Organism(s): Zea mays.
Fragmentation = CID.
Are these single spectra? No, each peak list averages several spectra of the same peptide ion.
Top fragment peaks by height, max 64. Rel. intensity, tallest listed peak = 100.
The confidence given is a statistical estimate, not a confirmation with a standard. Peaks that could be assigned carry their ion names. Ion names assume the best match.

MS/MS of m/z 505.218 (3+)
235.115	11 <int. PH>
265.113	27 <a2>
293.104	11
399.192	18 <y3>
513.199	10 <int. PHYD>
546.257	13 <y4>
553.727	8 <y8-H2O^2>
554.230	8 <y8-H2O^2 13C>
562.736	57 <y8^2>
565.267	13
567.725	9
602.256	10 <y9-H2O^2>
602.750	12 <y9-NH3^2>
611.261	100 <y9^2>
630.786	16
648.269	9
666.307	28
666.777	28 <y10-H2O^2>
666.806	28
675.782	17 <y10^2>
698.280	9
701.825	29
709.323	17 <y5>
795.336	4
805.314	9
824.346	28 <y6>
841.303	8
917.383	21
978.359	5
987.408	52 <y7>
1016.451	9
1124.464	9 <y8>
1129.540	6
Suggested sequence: YEPHYDYFHDK
Estimated probability: 99%
Molecular formula: C72H88N16O21
Monoisotopic mass: 1512.6310 Da
Stretches of unproven order: H9-K11